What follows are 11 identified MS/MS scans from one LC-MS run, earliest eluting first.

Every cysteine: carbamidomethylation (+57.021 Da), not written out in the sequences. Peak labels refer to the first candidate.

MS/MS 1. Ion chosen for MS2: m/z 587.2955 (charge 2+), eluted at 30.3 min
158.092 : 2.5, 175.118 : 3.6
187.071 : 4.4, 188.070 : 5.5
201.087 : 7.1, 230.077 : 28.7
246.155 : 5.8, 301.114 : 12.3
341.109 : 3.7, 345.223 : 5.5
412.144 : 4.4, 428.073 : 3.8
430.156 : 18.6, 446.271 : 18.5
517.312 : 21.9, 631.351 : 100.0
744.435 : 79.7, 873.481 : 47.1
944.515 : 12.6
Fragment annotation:
y6: 631.351
y7: 744.435
y8: 873.481
b3: 230.077
y5: 517.312
b5: 430.156
y4: 446.271
y9: 944.515
b4: 301.114
int. AE: 201.087
y2: 246.155
y3: 345.223
b5-H2O: 412.144
int. DA: 187.071
y1: 175.118
y1-NH3: 158.092
Peptide: GGDAEINATVAR (confidence 99%)

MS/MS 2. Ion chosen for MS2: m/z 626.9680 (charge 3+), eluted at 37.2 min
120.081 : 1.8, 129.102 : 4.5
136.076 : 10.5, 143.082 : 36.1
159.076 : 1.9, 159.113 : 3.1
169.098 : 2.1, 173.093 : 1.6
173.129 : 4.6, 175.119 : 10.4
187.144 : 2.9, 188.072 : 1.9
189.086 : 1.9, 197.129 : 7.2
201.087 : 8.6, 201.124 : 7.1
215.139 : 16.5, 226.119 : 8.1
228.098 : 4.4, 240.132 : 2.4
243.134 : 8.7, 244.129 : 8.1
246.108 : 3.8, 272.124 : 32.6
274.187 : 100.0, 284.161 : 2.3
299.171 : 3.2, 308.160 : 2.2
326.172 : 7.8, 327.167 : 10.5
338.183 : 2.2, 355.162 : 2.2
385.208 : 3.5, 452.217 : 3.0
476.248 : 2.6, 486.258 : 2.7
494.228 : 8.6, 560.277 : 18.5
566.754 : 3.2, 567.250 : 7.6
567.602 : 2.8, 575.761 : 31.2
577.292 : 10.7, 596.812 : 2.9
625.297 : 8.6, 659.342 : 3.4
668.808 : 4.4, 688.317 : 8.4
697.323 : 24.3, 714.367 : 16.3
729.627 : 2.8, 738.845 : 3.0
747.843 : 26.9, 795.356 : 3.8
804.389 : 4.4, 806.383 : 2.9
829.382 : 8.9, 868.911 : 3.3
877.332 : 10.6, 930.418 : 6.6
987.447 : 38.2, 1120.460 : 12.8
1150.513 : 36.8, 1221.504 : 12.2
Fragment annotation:
y2: 274.187
y9: 987.447
y10: 1150.513
b2: 143.082
b3: 272.124
y10(2+): 575.761
y14(2+): 747.843
y13(2+): 697.323
int. LT: 215.139
y5: 577.292
Y immonium: 136.076
y1: 175.119
y7: 829.382
int. EL: 243.134
y9(2+): 494.228
int. AE: 201.087
y11(2+): 625.297
y13-H2O(2+): 688.317
a3: 244.129
y10-NH3(2+): 567.250
int. LT-H2O: 197.129
y8: 930.418
y12(2+): 668.808
int. TGS-H2O: 228.098
y15(2+): 804.389
int. TGS: 246.108
b4: 385.208
y16(2+): 868.911
y10-H2O(2+): 566.754
y14-H2O(2+): 738.845
int. LT-CO: 187.144
b5: 486.258
y4: 476.248
int. TS: 189.086
int. TG: 159.076
int. AE-CO: 173.093
Peptide: AAELTGSVYGTDHTSDVR (confidence 99%)

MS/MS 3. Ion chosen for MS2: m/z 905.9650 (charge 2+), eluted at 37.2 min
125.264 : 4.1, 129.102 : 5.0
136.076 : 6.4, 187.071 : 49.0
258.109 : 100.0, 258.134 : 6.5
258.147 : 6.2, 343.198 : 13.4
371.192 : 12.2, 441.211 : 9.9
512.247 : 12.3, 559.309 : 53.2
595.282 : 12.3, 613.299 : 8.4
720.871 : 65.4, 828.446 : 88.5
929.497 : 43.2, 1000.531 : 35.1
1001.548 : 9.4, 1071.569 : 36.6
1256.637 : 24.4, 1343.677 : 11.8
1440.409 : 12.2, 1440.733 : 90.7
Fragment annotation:
b3: 258.109
y16: 1440.733
y8: 828.446
y16(2+): 720.871
y5: 559.309
b2: 187.071
y9: 929.497
y11: 1071.569
y10: 1000.531
y14: 1256.637
a4: 343.198
b4: 371.192
y15: 1343.677
int. PSGGAA: 441.211
y2-H2O: 258.147
y1-H2O: 129.102
Peptide: GEALPSGGAAATPATPSVEK (confidence 99%)

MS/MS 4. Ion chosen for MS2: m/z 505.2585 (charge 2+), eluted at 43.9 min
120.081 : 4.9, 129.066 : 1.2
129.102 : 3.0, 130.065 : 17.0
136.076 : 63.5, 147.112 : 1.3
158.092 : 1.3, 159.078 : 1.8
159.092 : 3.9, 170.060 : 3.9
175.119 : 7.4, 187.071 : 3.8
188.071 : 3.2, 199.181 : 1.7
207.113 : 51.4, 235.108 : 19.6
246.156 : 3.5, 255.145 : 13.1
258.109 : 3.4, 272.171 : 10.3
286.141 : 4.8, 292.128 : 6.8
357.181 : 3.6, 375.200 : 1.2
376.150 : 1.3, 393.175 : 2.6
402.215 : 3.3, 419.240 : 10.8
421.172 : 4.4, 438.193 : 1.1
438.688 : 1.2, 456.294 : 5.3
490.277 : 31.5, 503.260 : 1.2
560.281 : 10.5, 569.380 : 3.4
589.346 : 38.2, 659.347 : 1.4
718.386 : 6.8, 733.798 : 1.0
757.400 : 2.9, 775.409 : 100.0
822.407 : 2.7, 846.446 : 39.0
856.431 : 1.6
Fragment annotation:
y7: 775.409
Y immonium: 136.076
a2: 207.113
y8: 846.446
y5: 589.346
y4: 490.277
b2: 235.108
y2-NH3: 255.145
y3: 419.240
y2: 272.171
y1: 175.119
y6: 718.386
b3: 292.128
F immonium: 120.081
int. GEV: 286.141
b4: 421.172
int. GE: 187.071
int. AGE: 258.109
y3-NH3: 402.215
y7-H2O: 757.400
a4: 393.175
y1-NH3: 158.092
int. AG: 129.066
Peptide: YAGEVAFPR (confidence 99%)

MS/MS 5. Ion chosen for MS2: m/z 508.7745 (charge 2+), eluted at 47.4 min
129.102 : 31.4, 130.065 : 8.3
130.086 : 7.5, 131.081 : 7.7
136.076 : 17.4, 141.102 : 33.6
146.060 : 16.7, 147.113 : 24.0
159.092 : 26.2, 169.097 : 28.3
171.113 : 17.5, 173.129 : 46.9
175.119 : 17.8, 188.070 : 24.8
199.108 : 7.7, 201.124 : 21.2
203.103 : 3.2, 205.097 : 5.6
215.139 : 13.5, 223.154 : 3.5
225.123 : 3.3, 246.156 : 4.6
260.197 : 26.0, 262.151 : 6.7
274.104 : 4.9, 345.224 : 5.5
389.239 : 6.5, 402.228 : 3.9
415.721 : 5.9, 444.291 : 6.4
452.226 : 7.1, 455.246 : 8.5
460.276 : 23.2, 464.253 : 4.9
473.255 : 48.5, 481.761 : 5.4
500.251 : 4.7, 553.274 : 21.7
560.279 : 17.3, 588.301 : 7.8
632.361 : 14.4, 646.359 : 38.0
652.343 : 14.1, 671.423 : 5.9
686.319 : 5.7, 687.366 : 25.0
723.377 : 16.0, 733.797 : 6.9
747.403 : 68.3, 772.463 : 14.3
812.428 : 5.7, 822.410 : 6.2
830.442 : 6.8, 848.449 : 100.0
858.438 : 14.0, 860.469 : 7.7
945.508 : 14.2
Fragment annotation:
y7: 848.449
y6: 747.403
y8(2+): 473.255
y5: 646.359
a2: 141.102
y1-H2O: 129.102
b2: 169.097
W immonium: 159.092
y2: 260.197
y1: 147.113
y4: 460.276
int. PT-CO: 171.113
y8: 945.508
int. PT: 199.108
y1-NH3: 130.086
y7-H2O: 830.442
y3: 389.239
y7-H2O(2+): 415.721
y8-H2O(2+): 464.253
int. WAEL: 500.251
int. TT: 203.103
Peptide: APTTWAELK (confidence 99%)

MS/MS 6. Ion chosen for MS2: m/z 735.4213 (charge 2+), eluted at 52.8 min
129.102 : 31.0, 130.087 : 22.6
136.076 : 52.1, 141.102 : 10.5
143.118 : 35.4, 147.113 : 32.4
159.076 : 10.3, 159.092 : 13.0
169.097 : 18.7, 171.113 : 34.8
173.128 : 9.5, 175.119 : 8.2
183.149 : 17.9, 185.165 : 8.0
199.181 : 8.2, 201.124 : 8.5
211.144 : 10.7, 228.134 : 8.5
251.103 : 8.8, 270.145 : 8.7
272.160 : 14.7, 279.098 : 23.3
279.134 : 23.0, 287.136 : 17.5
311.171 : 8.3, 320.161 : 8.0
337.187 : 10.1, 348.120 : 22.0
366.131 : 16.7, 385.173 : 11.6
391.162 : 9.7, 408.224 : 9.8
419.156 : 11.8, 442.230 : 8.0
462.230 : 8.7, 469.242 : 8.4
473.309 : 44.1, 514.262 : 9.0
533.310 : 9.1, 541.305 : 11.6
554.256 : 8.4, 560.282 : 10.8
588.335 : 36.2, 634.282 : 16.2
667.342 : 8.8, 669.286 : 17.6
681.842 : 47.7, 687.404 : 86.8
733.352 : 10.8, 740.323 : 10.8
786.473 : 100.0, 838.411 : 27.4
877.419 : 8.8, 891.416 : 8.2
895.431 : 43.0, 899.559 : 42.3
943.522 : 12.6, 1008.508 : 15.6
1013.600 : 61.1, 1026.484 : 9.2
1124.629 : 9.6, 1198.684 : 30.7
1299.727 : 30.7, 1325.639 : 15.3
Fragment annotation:
y8: 786.473
y7: 687.404
y10: 1013.600
y5: 473.309
y9: 899.559
y6: 588.335
a2: 143.118
b2: 171.113
y1: 147.113
y1-H2O: 129.102
y12: 1198.684
y13: 1299.727
y1-NH3: 130.087
int. TGQ: 287.136
b3: 272.160
int. TG: 159.076
y11-NH3: 1124.629
int. VT-CO: 173.128
b7-NH3: 667.342
int. VT: 201.124
int. NL: 228.134
b6-NH3: 554.256
b4-H2O: 311.171
Peptide: AVTGQNLVVDGGLVK (confidence 99%)

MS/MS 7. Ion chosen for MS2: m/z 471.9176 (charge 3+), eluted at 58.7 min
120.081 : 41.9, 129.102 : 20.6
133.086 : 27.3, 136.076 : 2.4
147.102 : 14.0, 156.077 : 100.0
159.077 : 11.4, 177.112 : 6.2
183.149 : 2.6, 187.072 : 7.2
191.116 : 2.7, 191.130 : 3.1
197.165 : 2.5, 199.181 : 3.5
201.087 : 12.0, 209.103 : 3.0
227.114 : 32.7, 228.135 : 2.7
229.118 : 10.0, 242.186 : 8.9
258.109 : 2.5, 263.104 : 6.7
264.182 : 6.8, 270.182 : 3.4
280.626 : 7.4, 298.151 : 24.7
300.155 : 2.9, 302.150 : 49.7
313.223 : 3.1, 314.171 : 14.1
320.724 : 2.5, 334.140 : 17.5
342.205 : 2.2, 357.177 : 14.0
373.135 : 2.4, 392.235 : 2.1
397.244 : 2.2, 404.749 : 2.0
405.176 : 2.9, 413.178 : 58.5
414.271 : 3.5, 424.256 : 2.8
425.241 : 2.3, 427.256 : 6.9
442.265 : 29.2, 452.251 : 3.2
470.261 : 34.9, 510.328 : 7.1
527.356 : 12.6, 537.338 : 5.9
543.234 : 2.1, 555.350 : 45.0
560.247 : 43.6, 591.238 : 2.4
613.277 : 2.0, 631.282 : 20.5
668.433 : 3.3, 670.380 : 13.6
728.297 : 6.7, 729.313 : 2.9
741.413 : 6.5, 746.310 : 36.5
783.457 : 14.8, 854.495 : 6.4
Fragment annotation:
y1: 156.077
y4: 413.178
b5: 555.350
y5: 560.247
F immonium: 120.081
y7: 746.310
y2: 227.114
b4: 442.265
y3: 298.151
y6: 631.282
int. DAF: 334.140
b7: 783.457
int. AEI: 314.171
a5: 527.356
int. AE: 201.087
int. DA-CO: 159.077
int. ID: 229.118
b2: 242.186
y5(2+): 280.626
int. DA: 187.072
int. AEII: 427.256
int. FD: 263.104
y7-H2O: 728.297
b8: 854.495
b5-H2O: 537.338
a4: 414.271
b6: 668.433
b3: 313.223
y2-H2O: 209.103
int. IDA: 300.155
int. AFDA: 405.176
b4-H2O: 424.256
int. DAA: 258.109
b4-NH3: 425.241
int. IID: 342.205
b7(2+): 392.235
y6-H2O: 613.277
Peptide: IKAEIIDAFDAAH (confidence 99%)

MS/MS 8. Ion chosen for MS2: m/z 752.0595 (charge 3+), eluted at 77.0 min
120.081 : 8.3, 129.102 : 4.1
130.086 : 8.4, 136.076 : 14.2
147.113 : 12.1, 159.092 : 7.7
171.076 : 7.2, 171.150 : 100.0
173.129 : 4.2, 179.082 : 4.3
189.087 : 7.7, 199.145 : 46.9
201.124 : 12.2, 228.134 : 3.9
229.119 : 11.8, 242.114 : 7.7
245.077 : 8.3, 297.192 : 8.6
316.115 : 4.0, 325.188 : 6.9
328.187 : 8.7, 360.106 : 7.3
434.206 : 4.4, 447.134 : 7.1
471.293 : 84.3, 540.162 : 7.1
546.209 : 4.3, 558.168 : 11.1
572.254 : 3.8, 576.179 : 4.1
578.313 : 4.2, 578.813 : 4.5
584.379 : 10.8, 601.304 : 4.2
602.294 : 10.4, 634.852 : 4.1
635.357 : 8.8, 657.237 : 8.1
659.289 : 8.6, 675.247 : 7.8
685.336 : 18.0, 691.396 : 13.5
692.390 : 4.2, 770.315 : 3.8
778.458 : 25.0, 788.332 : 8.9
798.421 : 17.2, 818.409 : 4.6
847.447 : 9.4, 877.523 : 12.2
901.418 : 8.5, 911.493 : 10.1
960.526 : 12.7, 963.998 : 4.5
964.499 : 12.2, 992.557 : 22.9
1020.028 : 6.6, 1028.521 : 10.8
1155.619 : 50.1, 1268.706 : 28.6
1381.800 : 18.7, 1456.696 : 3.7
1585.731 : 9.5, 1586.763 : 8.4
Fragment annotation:
a2: 171.150
y5: 471.293
y11: 1155.619
b2: 199.145
y12: 1268.706
y8: 778.458
y10: 992.557
y13: 1381.800
Y immonium: 136.076
y13(2+): 691.396
y9: 877.523
int. VE-CO: 201.124
y1: 147.113
int. VE: 229.119
y19(2+): 1028.521
y6: 584.379
b3: 328.187
b6: 659.289
y1-NH3: 130.086
int. DE: 245.077
int. DED: 360.106
int. SDED: 447.134
int. PGAV: 325.188
y18(2+): 963.998
y11(2+)+i: 578.813
y11(2+): 578.313
y12(2+): 634.852
y1-H2O: 129.102
int. GAV: 228.134
Peptide: VVESDEDVLLYDVGHIPGAVK (confidence 99%)

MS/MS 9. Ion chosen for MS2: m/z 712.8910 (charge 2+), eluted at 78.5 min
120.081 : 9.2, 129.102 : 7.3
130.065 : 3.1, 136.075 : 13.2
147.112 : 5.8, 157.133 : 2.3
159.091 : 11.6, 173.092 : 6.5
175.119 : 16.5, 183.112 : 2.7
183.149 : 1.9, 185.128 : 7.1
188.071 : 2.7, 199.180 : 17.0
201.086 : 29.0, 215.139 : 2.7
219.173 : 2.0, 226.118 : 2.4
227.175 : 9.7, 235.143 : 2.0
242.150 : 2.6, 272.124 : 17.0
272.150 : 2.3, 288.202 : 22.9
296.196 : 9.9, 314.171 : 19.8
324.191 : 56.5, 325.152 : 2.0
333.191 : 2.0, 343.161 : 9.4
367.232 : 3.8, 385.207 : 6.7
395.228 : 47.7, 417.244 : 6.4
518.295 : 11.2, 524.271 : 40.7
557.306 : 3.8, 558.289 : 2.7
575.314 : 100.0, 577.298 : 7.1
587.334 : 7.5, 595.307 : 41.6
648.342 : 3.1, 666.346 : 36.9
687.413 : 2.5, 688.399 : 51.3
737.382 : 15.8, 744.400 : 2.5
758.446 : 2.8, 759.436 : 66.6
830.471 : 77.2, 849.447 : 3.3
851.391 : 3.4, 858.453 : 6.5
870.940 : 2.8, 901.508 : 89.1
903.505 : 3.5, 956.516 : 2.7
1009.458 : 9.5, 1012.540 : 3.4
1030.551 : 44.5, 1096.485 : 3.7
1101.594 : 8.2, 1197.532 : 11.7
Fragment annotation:
y5: 575.314
y9: 901.508
y8: 830.471
y7: 759.436
b3: 324.191
y6: 688.399
b4: 395.228
y10: 1030.551
b6: 595.307
b5: 524.271
b7: 666.346
int. AE: 201.086
y2: 288.202
int. LAE: 314.171
int. AEA: 272.124
y1: 175.119
b8: 737.382
y4: 518.295
a3: 296.196
int. AEAA: 343.161
y11: 1101.594
int. LA: 185.128
b6-H2O: 577.298
int. LAEA: 385.207
int. AE-CO: 173.092
y3: 417.244
y5-H2O: 557.306
a4: 367.232
y10-H2O: 1012.540
a2: 183.112
y5-NH3: 558.289
int. ALG: 242.150
int. LA-CO: 157.133
Peptide: [Gln->pyro-Glu]-QVLAEAAALGTELR (confidence 99%)

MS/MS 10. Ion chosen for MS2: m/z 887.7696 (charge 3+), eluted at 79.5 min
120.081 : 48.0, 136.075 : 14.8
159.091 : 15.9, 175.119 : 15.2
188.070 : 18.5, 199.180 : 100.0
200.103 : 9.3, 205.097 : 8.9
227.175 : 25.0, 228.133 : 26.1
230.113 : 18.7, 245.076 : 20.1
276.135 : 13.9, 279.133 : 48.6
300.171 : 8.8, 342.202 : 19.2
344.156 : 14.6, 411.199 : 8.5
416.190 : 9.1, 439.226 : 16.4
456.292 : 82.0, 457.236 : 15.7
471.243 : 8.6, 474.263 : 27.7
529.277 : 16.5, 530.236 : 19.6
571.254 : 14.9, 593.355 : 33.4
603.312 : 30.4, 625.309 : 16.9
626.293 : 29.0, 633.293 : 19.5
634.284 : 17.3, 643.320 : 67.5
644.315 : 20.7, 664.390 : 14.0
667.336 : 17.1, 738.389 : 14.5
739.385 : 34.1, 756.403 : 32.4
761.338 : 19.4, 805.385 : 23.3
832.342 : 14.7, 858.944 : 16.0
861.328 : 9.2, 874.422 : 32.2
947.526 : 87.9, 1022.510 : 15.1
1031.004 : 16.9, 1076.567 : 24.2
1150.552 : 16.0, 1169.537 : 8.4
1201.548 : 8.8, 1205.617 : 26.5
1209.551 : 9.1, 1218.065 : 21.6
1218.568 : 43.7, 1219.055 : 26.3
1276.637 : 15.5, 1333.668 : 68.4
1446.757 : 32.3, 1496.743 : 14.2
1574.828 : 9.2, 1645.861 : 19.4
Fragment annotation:
a2: 199.180
y8: 947.526
y4: 456.292
y12: 1333.668
y22(2+)+i: 1218.568
y5: 593.355
y13: 1446.757
y10(2+): 603.312
y8(2+): 474.263
y10: 1205.617
b2: 227.175
y9: 1076.567
y22(2+): 1218.065
int. DE: 245.076
y15: 1645.861
b3: 342.202
y12(2+): 667.336
y16(2+): 858.944
W immonium: 159.091
y11: 1276.637
y1: 175.119
b7: 832.342
y6: 664.390
int. AQ: 200.103
y14: 1574.828
y22-NH3(2+): 1209.551
b4: 471.243
Peptide: LIDEMDDLAAQIGAEEPWAHPLAR (confidence 99%)

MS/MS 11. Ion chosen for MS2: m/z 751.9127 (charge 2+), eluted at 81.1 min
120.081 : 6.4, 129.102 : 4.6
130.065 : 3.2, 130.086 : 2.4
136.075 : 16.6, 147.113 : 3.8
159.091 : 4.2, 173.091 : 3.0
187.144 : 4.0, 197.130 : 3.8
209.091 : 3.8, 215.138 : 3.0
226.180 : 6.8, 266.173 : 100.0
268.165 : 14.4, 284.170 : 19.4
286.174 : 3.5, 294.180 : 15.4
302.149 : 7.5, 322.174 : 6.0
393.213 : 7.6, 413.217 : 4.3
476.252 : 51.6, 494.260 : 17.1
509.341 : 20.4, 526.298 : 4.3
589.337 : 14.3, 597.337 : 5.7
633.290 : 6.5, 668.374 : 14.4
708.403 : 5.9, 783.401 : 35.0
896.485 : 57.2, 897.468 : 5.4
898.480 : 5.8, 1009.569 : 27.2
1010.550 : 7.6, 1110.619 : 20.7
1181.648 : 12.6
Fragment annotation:
y8: 896.485
b5-H2O: 476.252
y7: 783.401
y9: 1009.569
y10: 1110.619
y2: 284.170
b5: 494.260
a3: 294.180
y6: 668.374
int. IAT-H2O: 268.165
b6-H2O: 589.337
y11: 1181.648
b4: 393.213
b3: 322.174
y5: 597.337
y1-H2O: 129.102
y3: 413.217
y4: 526.298
int. TI-CO: 187.144
y1: 147.113
int. TI-H2O: 197.130
b2: 209.091
int. IAT: 286.174
int. AT: 173.091
int. TI: 215.138
y1-NH3: 130.086
Peptide: [Gln->pyro-Glu]-QPIATILDAAIEHK (confidence 99%)

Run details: Digestion of the proteins employed trypsin. The mass spectrometer used was Q Exactive, with HCD as the fragmentation method.